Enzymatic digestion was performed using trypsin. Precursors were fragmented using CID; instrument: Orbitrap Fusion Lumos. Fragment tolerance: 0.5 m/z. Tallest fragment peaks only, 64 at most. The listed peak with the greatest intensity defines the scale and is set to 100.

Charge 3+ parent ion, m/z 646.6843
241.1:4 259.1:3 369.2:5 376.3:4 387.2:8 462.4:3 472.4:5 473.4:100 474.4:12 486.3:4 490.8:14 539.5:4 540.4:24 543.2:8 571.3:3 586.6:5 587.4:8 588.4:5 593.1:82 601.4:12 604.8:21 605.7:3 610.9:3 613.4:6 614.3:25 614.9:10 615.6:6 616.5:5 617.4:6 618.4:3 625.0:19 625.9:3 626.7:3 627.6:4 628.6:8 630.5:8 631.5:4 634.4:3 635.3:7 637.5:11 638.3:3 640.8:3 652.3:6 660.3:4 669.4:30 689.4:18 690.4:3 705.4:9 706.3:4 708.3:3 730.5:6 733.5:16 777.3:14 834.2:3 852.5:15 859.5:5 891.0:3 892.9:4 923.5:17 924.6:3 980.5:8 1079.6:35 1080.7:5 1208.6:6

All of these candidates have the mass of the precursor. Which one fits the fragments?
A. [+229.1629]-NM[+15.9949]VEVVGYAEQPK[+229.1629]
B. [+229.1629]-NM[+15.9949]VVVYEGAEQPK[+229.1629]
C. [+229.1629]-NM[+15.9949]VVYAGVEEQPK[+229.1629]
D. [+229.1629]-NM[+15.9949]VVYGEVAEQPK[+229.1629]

C, [+229.1629]-NM[+15.9949]VVYAGVEEQPK[+229.1629]. Matches among the b and y ions: 6 for A, 9 for B, 13 for C and 9 for D.

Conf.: 0.99
Peak labels: 376.3 y_1, 462.4 b_6 2+, 473.4 y_2, 474.4 y_2 isotope, 490.8 b_7 2+, 540.4 b_8 2+, 601.4 y_3, 604.8 b_9 2+, 660.3 b_10-H2O 2+, 669.4 b_10 2+, 689.4 b_4, 690.4 b_4 isotope, 730.5 y_4, 733.5 b_11 2+, 852.5 b_5, 859.5 y_5, 923.5 b_6, 924.6 b_6 isotope, 980.5 b_7, 1079.6 b_8, 1080.7 b_8 isotope, 1208.6 b_9